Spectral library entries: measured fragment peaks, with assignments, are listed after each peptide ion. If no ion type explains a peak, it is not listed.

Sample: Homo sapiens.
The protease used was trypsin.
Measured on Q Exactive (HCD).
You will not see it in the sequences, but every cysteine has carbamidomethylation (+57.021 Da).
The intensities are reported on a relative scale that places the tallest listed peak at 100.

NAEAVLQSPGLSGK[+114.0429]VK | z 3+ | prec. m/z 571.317
101.072 34 imm Q
102.056 22 imm E
127.087 7 internal PG-28
129.103 21 y1-18
130.087 14 y1-17
143.119 15 internal AV-28
147.113 23 y1
155.082 46 internal PG
157.098 8 internal SP-28
158.093 91 a2
169.061 21 b2-17
171.113 21 internal AV
173.092 10 internal AE-28
185.092 5 internal SP
185.165 14 internal VL-28
186.088 95 b2
188.104 6 internal QS-28
198.088 9 internal QS-18
201.087 32 internal AE
201.124 6 internal LS
213.160 9 internal VL
216.099 15 internal QS
242.113 12 internal SPG
242.150 40 internal LQ
246.182 15 y2
268.166 13 internal PGL
272.124 12 internal AEA
282.145 8 internal EAV-18
284.198 7 internal AVL
298.103 14 b3-17
300.154 17 internal EAV
315.130 35 b3
329.182 14 internal LQS
341.219 7 internal VLQ
355.198 8 internal SPGL
368.158 6 b4-18
369.141 12 b4-17
386.168 43 b4
387.199 14 internal SGK[+114.0429]
399.237 6 internal GK[+114.0429]V
441.265 7 y8-18^2
450.271 83 y8^2
457.241 5 a5
467.226 5 b5-18
468.211 11 b5-17
484.782 6 y9-18^2
485.237 44 b5
486.269 11 internal SGK[+114.0429]V
488.320 10 y3
493.787 7 y9^2
545.342 39 y4
548.810 6 y10-18^2
549.311 6 y10-18^2 M+1
581.294 9 b6-17
598.321 15 b6
632.374 76 y5
654.361 15 internal PGLSGK[+114.0429]
745.460 21 y6
802.481 50 y7
881.522 6 y8-18
899.534 100 y8
986.566 42 y9
1097.597 12 y10-17
Confidence: near certain, 99%

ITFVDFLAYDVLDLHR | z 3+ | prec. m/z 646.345
110.072 6 imm H
120.081 100 imm F
136.076 27 imm Y
157.134 3 internal LA-28
158.093 2 y1-17
175.119 24 y1
185.129 4 internal LA
187.108 4 internal VD-28
187.144 63 a2
197.129 17 b2-18
207.113 6 internal AY-28
215.103 6 internal VD
215.139 33 b2
219.150 33 internal FV-28
221.129 26 internal TF-28
231.113 3 internal TF-18
233.165 10 internal FL-28
235.108 18 internal AY
247.144 13 internal FV
249.124 19 internal TF
251.151 3 internal LH
261.160 13 internal FL
263.103 28 internal DF
279.098 5 internal YD
295.152 3 y2-17
312.178 13 y2
327.190 3 y5^2
328.189 2 internal DVL
332.197 6 internal FLA
344.198 16 b3-18
348.192 5 internal TFV
350.135 5 internal AYD
362.172 43 internal FVD
362.209 2 b3
376.187 24 internal DFL
376.725 2 y6^2
408.234 2 y3-17
425.263 36 y3
434.241 2 y7^2
447.226 13 internal DFLA
463.220 7 internal TFVD
475.256 3 internal VDFL
509.240 3 internal FVDF
515.772 4 y8^2
540.290 25 y4
551.289 4 y9^2
558.296 2 b5-18
607.833 3 y10^2
653.375 27 y5
705.365 3 b6-18
723.370 2 b6
752.444 26 y6
818.446 2 b7-18
850.448 2 y7-17
867.471 32 y7
1030.535 35 y8
1083.563 2 y9-18
1101.572 37 y9
1214.659 11 y10
1361.725 3 y11
1476.750 3 y12
Confidence: near certain, 99%